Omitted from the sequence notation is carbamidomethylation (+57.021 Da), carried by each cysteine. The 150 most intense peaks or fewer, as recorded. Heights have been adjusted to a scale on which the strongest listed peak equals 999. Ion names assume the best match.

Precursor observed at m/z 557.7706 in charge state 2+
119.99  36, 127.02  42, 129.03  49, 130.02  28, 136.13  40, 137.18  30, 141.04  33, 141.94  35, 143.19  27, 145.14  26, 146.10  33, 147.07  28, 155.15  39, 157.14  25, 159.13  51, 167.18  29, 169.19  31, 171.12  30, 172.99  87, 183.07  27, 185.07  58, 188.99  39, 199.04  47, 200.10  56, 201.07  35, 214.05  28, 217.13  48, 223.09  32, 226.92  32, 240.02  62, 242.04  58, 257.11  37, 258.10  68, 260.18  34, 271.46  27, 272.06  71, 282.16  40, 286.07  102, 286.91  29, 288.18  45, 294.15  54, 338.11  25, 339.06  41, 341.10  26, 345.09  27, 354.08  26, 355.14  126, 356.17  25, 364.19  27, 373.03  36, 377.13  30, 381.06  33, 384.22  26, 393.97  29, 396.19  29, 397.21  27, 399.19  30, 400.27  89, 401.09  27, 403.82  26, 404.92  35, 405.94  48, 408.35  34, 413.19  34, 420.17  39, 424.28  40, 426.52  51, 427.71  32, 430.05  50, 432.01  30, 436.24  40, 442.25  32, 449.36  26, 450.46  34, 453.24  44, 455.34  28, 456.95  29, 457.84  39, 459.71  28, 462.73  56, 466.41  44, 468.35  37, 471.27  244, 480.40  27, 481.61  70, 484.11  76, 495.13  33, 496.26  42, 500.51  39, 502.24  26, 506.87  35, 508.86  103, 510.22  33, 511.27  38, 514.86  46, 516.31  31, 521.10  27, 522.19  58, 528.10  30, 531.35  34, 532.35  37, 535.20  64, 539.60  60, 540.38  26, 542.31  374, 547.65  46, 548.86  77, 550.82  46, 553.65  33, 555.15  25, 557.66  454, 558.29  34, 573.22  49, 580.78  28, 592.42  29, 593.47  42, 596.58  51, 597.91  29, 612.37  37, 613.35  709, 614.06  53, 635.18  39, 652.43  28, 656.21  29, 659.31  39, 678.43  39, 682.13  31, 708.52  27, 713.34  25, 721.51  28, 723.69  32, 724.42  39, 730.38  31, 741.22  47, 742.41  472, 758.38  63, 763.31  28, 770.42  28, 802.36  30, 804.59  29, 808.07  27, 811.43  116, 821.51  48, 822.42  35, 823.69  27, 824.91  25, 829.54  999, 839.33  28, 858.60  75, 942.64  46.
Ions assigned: y1 +R[Label:13C(6)15N(4)] at 185.07, y3 +QS at 400.27, y4 +A at 471.27, y5 +A at 542.31, y6 +A at 613.35, y7 +E at 742.41, y8 +S at 829.54, b2 +DG at 172.99, b3 +L at 286.07, b5 +SE at 502.24, b6 +A at 573.22, y8-H2O at 811.43, b4-H2O at 355.14, b4-H2O iso1 at 356.17, y3 iso1 at 401.09
Shortlist:
* DGLSEAAAQSR[Label:13C(6)15N(4)] (0.99)
PTMs: a heavy SILAC label on R11
Monoisotopic mass: 1113.5290 Da
Explained intensity: 39%
Bonds covered: 8 of 10
Protein: Bifunctional coenzyme A synthase (COASY, Q13057)
Protein positions: 504-514
Neutral mass: 1113.527 Da
Residues whose order the peaks leave open: D1-G2, Q9-S10

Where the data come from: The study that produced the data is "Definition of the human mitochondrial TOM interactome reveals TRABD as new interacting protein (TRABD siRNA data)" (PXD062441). The sample is from Homo sapiens. Sample details: strain: HEK293 Flp-In T-REx; material: whole cell lysate; medium: SILAC DMEM high glucose with 10% dialyzed FBS; time: 72 h after siRNA transfection; silac mix: TRABD siRNA versus non-targeting siRNA. Proteins were cut into peptides with trypsin. Instrument used: Orbitrap Ascend. Fragmentation used: HCD. MS2 resolution: low (0.5 m/z tolerance).